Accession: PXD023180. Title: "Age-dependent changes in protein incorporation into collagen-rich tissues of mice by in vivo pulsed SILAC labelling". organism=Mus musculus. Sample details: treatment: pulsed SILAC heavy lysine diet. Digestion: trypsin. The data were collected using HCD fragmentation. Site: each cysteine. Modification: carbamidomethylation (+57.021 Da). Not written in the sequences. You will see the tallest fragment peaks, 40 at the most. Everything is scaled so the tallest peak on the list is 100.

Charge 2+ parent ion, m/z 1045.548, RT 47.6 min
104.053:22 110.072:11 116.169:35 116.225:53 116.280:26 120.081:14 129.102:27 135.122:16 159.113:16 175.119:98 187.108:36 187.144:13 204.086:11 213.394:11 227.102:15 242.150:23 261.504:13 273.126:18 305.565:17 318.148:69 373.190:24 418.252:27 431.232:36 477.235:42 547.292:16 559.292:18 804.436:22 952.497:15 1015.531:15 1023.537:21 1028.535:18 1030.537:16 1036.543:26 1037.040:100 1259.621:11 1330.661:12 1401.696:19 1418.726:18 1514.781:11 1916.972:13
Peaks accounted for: 104.05 = immonium M | 159.11 = a(2) | 175.12 = y(1) | 187.11 = b(2) | 242.15 = int(LQ) | 318.15 = b(3) | 373.19 = int(MLQ) | 418.25 = y(3) | 431.23 = b(4) | 547.29 = y(4) | 559.29 = b(5) | 804.44 = y(6) | 952.50 = y(16)^2 | 1036.54 = parent-H2O^2 | 1037.04 = parent-NH3^2 | 1259.62 = y(10)-NH3 | 1330.66 = y(11)-NH3 | 1401.70 = y(12)-NH3 | 1418.73 = y(12) | 1514.78 = y(13)-NH3
Possible peptides:
- SVMLQIAATELEKEESRR | 0.99
Mods: none
Formula: C87H152N26O31S
Calculated monoisotopic mass: 2089.0838 Da
Intensity explained: 60%
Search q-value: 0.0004
Protein match: Troponin I, fast skeletal muscle (Tnni2, P13412)
Residues: 20-37
Taxon: Mus musculus
Neutral mass: 2089.081 Da